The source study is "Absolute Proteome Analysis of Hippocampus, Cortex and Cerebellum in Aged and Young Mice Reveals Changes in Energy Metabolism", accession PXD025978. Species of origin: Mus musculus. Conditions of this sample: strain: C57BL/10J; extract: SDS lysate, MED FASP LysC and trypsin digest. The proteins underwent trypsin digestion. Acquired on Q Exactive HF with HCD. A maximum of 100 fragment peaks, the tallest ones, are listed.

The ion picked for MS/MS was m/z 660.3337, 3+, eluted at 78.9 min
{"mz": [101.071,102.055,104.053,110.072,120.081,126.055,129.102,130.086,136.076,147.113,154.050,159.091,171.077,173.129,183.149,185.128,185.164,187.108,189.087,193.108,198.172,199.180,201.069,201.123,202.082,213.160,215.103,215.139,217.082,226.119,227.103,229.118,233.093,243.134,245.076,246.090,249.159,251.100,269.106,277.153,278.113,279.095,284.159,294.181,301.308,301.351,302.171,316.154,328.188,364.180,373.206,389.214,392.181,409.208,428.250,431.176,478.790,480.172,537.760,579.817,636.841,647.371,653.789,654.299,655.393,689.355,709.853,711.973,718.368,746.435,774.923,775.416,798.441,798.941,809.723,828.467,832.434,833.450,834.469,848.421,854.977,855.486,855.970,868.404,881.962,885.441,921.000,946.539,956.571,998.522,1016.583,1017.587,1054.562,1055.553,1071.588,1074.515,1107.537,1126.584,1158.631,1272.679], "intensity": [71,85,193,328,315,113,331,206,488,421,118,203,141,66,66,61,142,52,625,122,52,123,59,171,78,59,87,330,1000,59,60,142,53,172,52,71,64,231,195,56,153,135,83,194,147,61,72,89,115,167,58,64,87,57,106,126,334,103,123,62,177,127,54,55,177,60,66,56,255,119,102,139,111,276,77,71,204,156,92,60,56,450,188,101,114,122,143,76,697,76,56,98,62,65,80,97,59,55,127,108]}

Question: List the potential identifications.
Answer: SEVDLYNSDPLVCRAGLK [99%]

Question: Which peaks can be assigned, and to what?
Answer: 147.113 y1 +K | 647.371 y6 | 746.435 y7 +V | 956.571 y9 +PL | 478.790 y9^2+ | 1071.588 y10 +D | 1158.631 y11 +S | 579.817 y11^2+ | 1272.679 y12 +N | 636.841 y12^2+ | 718.368 y13^2+ +Y | 774.923 y14^2+ +L | 832.434 y15^2+ +D | 881.962 y16^2+ +V | 217.082 b2 +SE | 316.154 b3 +V | 431.176 b4 +D | 129.102 y1-H2O | 130.086 y1-NH3 | 1054.562 y10-NH3 | 709.853 y13-NH3^2+ | 189.087 a2 | 328.188 internal-VDL | 392.181 internal-DLY | 480.172 internal-YNSD | 102.055 Imm-E | 136.076 Imm-Y

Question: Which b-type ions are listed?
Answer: b2, b3 and b4.

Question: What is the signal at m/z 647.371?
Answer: The peak at m/z 647.371 comes from y6, that is, the last 6 residues (CRAGLK), charge 1+.